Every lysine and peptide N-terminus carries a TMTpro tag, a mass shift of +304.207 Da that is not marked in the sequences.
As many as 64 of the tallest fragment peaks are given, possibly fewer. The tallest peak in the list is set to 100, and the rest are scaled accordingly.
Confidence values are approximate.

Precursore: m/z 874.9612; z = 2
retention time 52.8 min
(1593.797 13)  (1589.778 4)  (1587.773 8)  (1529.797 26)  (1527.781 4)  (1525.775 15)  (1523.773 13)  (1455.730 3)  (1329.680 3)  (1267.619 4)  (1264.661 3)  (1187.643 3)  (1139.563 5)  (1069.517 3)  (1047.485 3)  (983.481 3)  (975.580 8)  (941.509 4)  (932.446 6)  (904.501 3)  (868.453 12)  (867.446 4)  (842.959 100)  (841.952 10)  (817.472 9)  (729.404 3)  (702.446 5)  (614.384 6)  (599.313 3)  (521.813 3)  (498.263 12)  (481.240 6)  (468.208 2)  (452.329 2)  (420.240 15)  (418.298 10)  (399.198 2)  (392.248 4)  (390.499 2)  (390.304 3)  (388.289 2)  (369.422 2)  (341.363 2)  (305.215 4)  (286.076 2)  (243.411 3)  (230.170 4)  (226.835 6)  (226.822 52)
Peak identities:
- tag ion, 305.215
- a_1, 390.304
- b_1, 418.298
- y_4-17, 481.240
- y_4, 498.263
- y_5, 599.313
- b_4, 702.446
- b_5, 817.472
- parent-64^2, 842.959
- y_8-64, 868.453
- b_6, 904.501
- y_8, 932.446
- y_9-64, 983.481
- y_9, 1047.485
- y_11-64, 1139.563
- y_12-64, 1267.619
Possible identities:
* LQGVDSVM[+15.9949]TPPER - fairly confident, 90%
Theoretical neutral mass: 1747.9099 Da
Precursor mass error: -1.2 ppm
Bonds covered: 6 of 12
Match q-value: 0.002
Precursor neutral mass: 1747.908 Da
Stretches of unproven order: Q2-V4, V7-M8, P10-R13

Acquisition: Digestion was done with trypsin. Instrument of acquisition: Orbitrap Fusion Lumos.